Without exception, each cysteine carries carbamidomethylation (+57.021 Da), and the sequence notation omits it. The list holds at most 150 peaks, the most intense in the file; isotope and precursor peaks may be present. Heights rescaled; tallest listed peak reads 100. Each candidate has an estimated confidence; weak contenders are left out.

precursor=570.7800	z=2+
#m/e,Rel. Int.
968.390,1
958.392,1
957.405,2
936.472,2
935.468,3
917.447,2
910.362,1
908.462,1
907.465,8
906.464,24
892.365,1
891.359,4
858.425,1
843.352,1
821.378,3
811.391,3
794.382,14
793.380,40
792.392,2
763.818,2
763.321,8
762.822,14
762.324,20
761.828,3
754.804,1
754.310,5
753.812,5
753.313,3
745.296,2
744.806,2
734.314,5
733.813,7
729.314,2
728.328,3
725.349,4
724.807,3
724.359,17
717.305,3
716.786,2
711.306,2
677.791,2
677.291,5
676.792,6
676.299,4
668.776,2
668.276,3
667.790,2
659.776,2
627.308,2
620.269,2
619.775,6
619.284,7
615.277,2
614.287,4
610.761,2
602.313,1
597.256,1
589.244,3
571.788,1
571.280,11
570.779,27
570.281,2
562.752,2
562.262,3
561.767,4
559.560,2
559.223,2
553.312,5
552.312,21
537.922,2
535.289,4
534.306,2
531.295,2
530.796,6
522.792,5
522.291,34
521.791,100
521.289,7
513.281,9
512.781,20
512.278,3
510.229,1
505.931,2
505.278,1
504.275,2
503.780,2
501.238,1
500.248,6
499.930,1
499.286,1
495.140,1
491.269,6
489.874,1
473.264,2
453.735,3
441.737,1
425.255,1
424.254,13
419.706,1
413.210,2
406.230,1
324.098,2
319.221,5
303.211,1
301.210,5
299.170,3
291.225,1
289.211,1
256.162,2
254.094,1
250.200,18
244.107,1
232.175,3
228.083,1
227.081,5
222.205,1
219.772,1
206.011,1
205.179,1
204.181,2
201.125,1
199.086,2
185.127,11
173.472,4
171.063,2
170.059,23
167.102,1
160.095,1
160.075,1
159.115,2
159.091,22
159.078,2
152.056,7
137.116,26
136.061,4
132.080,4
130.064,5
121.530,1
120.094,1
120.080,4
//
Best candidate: K(+8)LS(ph)GDQPAAR(+10)
Conf.: very high
Other possibilities: none
PTMs: a heavy SILAC label on K1, phosphorylation on S3 and a heavy SILAC label on R10
Elemental formula: C31[13C]12H76N9[15N]6O18P
Monoisotopic mass: 1139.5455 Da
Explained intensity: 50%
Organism: Homo sapiens
Order taken from the database: K1-L2, G4-D5, P7-A8
Annotation: 185.127 = y(1), 222.205 = a(2), 250.200 = b(2), 256.162 = y(2), 319.221 = b(3)-H3PO4, 424.254 = y(4), 425.255 = y(4) iso1, 453.735 = y(9)-H3PO4++, 491.269 = b(5)-H3PO4, 521.791 = p-H3PO4++, 522.291 = p-H3PO4++ iso1, 522.792 = p-H3PO4++ iso2, 535.289 = y(5)-NH3, 552.312 = y(5), 553.312 = y(5) iso1, 561.767 = p-H2O++, 562.262 = p-H2O++ iso1, 570.779 = p++, 571.280 = p++ iso1, 571.788 = p++ iso2, 589.244 = b(5), 717.305 = b(6), 724.359 = y(7), 793.380 = y(8)-H3PO4, 794.382 = y(8)-H3PO4 iso1, 891.359 = y(8), 892.365 = y(8) iso1, 906.464 = y(9)-H3PO4, 907.465 = y(9)-H3PO4 iso1, 908.462 = y(9)-H3PO4 iso2

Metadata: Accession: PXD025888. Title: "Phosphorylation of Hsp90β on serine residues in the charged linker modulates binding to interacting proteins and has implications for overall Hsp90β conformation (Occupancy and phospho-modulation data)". The sample was taken from Homo sapiens. Instrument: Orbitrap Fusion.